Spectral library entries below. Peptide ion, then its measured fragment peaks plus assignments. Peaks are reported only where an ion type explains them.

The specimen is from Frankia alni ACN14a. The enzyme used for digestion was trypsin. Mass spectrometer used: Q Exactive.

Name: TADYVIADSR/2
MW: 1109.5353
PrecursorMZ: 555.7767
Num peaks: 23
86.097 19 immonium L/I
136.076 26 immonium Y
145.097 100 a2
155.082 8 b2-H2O
158.093 5 y1-NH3
173.092 77 b2
175.119 33 y1
251.103 19 internal-DY-CO
262.151 91 y2
270.109 6 b3-H2O
279.099 13 internal-DY
288.119 72 b3
350.134 6 internal-ADY
377.179 7 y3
423.189 13 a4
448.215 25 y4
451.183 11 b4
496.743 6 y9-NH3^2+
561.301 81 y5
660.369 51 y6
806.403 26 y7-NH3
823.435 32 y7
938.460 54 y8
Est. probability: 0.99

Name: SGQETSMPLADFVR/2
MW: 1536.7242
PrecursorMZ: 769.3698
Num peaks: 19
145.061 10 b2
175.119 57 y1
186.088 6 internal-GQ
258.109 9 internal-QE
273.119 17 b3
315.130 4 internal-GQE
397.209 4 internal-PLAD
402.161 8 b4
421.256 18 y3
536.285 6 y4
572.231 4 b6-H2O
607.322 7 y5
817.457 100 y7
930.484 7 y8-H2O
948.499 22 y8
1035.530 38 y9
1136.578 33 y10
1247.609 4 y11-H2O
1265.621 16 y11
Est. probability: 0.99

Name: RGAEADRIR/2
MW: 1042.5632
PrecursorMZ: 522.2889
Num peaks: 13
112.087 3 immonium R-NH3
157.109 7 y1-H2O
175.119 10 y1
288.203 3 y2
414.211 3 b4
427.278 2 y3-NH3
435.233 9 b8^2+
444.238 24 y8^2+
444.305 8 y3
513.284 100 parent-H2O^2+
600.273 13 b6
852.435 2 b8-NH3
887.469 2 y8
Est. probability: 0.99

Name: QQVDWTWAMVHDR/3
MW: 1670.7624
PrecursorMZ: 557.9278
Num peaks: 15
159.092 100 immonium W
175.119 54 y1
214.106 9 y3^2+
239.113 9 b2-H2O
240.098 39 b2-NH3
290.146 10 y2
427.206 38 y3
453.211 18 b4-H2O
457.718 9 y7^2+
508.242 8 y8^2+
526.272 36 y4
657.297 48 b5
728.350 78 y6
740.335 14 b6-H2O
914.430 40 y7
Est. probability: 0.99

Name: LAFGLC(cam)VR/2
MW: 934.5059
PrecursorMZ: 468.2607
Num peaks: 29
72.081 11 immonium V
86.097 100 immonium L/I
120.081 63 immonium F
133.043 2 immonium C(cam)
143.118 2 internal-GL-CO
157.134 49 a2
158.092 2 y1-NH3
171.114 2 internal-GL
175.119 14 y1
177.102 3 internal-FG-CO
185.129 30 b2
191.118 6 internal-AF-CO
205.097 7 internal-FG
219.113 2 internal-AF
257.161 1 y2-NH3
260.108 1 internal-C(cam)V
274.156 2 y4^2+
274.188 4 y2
276.134 1 internal-AFG
318.182 2 internal-FGL
376.199 6 y6^2+
417.189 3 y3-NH3
434.217 13 y3
478.215 2 internal-FGLC(cam)
547.303 11 y4
604.323 51 y5
734.365 1 y6-NH3
751.392 44 y6
822.430 13 y7
Est. probability: 0.99

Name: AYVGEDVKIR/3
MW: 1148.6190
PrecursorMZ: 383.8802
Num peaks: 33
84.045 3 immonium E-H2O
84.081 6 immonium K-NH3
86.097 6 immonium L/I
102.055 7 immonium E
129.102 11 internal-VG-CO
136.076 100 immonium Y
157.097 10 internal-VG
158.092 3 y1-NH3
159.077 7 internal-GE-CO
175.119 22 y1
187.072 9 internal-GE
207.113 70 a2
208.652 1 y3^2+
235.107 16 b2
235.144 17 internal-YV-CO
245.076 1 internal-ED
258.187 11 y4^2+
263.140 3 internal-YV
288.203 10 y2
302.098 9 internal-GED
315.701 9 y5^2+
371.216 10 y6-H2O^2+
380.221 7 y6^2+
399.727 2 y7-H2O^2+
401.166 5 internal-VGED
408.732 52 y7^2+
416.298 19 y3
458.267 21 y8^2+
515.367 18 y4
630.393 22 y5
759.440 8 y6
798.443 1 y7-H2O
816.457 37 y7
Est. probability: 0.99